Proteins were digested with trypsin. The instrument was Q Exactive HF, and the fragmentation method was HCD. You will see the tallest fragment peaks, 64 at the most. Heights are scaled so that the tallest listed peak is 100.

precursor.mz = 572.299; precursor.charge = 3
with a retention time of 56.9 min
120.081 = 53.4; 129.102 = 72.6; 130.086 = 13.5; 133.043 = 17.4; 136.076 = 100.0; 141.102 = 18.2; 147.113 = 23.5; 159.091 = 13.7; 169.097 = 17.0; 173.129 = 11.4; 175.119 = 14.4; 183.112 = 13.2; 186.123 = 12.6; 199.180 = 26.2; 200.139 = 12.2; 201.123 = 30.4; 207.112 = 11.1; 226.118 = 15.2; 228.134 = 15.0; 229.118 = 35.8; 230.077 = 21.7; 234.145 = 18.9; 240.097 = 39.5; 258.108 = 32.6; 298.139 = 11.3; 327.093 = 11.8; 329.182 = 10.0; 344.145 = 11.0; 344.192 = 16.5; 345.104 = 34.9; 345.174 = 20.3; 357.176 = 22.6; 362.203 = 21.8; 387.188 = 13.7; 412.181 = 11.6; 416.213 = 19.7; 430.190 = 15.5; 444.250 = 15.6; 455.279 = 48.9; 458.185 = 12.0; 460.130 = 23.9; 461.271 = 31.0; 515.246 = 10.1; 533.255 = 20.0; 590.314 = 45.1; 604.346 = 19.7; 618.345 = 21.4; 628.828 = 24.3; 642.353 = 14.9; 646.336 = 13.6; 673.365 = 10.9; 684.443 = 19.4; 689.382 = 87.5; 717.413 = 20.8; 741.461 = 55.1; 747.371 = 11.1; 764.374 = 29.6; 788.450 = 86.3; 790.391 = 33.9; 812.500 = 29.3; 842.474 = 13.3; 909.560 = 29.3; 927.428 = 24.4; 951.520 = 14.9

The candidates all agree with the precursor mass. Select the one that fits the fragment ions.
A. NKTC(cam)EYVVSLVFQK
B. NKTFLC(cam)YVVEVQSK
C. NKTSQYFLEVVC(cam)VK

Best fit: B

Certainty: 99%
Fragment matches: y1 (147.113), y2 (234.145), y3 (362.203), y4 (461.271), y5 (590.314), y6 (689.382), y7 (788.450), y8 (951.520), b3 (344.192), b5 (604.346), b6 (764.374), y1-H2O (129.102), y1-NH3 (130.086), y3-NH3 (345.174), y4-NH3 (444.250), b2-NH3 (226.118), internal EVQ (357.176), imm(F) (120.081), imm(C(cam)) (133.043), imm(Y) (136.076)